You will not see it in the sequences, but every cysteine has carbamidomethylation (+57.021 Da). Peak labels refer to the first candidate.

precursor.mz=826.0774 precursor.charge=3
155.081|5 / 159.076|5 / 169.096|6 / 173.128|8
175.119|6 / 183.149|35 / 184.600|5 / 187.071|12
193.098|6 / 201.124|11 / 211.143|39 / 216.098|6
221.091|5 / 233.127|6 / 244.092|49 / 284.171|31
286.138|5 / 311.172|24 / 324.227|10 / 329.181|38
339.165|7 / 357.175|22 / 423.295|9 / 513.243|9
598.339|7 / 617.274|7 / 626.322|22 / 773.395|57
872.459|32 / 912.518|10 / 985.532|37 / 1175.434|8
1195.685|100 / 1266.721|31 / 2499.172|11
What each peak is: 159.076 -> a2; 169.096 -> internal AP; 173.128 -> internal SL-CO; 183.149 -> internal PL-CO; 187.071 -> b2; 201.124 -> internal SL; 211.143 -> internal PL; 216.098 -> a3; 244.092 -> b3; 284.171 -> y2; 286.138 -> internal DGL; 324.227 -> internal PLL; 329.181 -> a4; 339.165 -> b4-H2O; 357.175 -> b4; 423.295 -> internal PLLV; 513.243 -> y4; 598.339 -> y10++; 626.322 -> y5; 773.395 -> y6; 872.459 -> y7; 985.532 -> y8; 1195.685 -> y10; 1266.721 -> y11
Interpretation: ADGLYNTDCSLAPLLVFLNDHK 0.99
Modifications: only the fixed ones
Elemental formula: C110H170N28O35S
Calculated mass: 2475.2104 Da
Mass error: -0.0 ppm
Matched intensity: 86%
Backbone bonds with an ion: 11 of 21
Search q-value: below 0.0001
From protein: SSD domain-containing protein (PA3079, Q9HZC9)
Position in protein: 558-579
Taxon: Pseudomonas aeruginosa
Neutral mass: 2475.210 Da
Stretches of unproven order: A1-D2, Y5-L11, P13-L14, N19-D20, H21-K22

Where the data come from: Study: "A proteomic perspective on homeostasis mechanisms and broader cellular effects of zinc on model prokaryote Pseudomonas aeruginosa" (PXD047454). The sample originates from Pseudomonas aeruginosa PAO1. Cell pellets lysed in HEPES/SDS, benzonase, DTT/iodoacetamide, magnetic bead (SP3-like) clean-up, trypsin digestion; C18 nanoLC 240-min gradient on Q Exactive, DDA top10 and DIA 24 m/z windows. Sample conditions: material: cells; medium: M9 minimal medium; time: 16 h (mid-log phase). Proteins were proteolysed with trypsin. Mass spectrometer used: Q Exactive.